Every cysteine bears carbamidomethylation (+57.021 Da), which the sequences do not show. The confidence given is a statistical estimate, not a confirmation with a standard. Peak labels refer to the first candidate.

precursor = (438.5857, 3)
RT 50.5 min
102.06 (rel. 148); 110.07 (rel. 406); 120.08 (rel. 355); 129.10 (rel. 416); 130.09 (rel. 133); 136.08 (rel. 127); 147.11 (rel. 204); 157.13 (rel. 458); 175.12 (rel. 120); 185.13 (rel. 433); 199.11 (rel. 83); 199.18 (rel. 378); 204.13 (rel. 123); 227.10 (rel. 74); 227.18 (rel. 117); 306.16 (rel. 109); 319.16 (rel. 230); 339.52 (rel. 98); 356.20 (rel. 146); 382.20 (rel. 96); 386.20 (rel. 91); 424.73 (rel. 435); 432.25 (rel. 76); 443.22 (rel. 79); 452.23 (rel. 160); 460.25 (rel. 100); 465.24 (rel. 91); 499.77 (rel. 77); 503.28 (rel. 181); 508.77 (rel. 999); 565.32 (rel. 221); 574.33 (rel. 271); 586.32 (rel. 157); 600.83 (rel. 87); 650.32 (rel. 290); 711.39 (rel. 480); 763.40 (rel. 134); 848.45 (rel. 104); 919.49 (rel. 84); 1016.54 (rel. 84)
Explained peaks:
y5+ 574.33
y6+ +H 711.39
y6++ 356.20
y7+ +H 848.45
y7++ 424.73
y8+ +A 919.49
y8++ 460.25
y9+ +P 1016.54
y9++ 508.77
y9+++ 339.52
y10++ +L 565.32
y11++ +A 600.83
b2+ +LA 185.13
y9-H2O++ 499.77
a2+ 157.13
internal PAH 306.16
imm. H 110.07
Sequence: LALPAHHNATRL (almost certain)
Monoisotopic mass: 1312.7364 Da
Bond coverage: 7 of 11
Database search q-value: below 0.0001
From protein: Sodium-dependent phosphate transport protein 2A (Slc34a1, Q60825)
Location: 626-637
Protein's organism: Mus musculus
Observed mass: 1312.735 Da

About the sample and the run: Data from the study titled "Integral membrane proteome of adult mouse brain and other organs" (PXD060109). The sample derives from Mus musculus. Experimental condition: genotype: wild type; material: kidney; extract: integral membrane fraction (carbonate-extracted); time: adult. Proteins were subjected to digestion with trypsin.